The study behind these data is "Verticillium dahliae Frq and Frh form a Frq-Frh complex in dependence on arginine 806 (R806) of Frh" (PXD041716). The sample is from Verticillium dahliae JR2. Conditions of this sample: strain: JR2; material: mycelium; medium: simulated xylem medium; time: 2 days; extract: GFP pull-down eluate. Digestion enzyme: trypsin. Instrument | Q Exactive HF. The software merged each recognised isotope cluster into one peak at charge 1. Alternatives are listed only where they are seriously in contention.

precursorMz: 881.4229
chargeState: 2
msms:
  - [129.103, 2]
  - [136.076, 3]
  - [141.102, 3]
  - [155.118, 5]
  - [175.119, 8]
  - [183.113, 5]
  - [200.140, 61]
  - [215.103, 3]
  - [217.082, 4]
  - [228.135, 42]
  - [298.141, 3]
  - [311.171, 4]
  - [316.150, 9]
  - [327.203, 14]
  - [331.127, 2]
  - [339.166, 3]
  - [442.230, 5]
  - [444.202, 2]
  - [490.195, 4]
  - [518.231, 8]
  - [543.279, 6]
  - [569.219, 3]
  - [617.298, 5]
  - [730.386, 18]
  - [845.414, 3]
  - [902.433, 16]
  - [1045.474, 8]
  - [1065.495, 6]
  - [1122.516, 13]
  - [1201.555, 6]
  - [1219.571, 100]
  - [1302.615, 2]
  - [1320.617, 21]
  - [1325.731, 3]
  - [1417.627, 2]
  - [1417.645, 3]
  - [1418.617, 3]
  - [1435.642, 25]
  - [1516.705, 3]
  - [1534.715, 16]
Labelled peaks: 136.076 [imm(Y)], 175.119 [y1], 200.140 [a2], 215.103 [int VD], 217.082 [int DT], 228.135 [b2], 298.141 [int VDT-H2O], 316.150 [int VDT], 327.203 [b3], 442.230 [b4], 490.195 [int PGYGD], 518.231 [y4], 543.279 [b5], 617.298 [y5], 730.386 [y6], 845.414 [y7], 902.433 [y8], 1065.495 [y9], 1122.516 [y10], 1201.555 [y11-H2O], 1219.571 [y11], 1302.615 [y12-H2O], 1320.617 [y12], 1417.627 [y13-H2O], 1418.617 [y13-NH3], 1435.642 [y13], 1516.705 [y14-H2O], 1534.715 [y14]
Best candidate: NIVDTPGYGDLVNNDR, probability 99%
Modifications: none | Molecular formula: C74H116N22O28 | Calculated mass: 1760.8329 Da | Error: -1.0 ppm | Cleavages seen: 12 of 15 | Specificity: one end was not made by the enzyme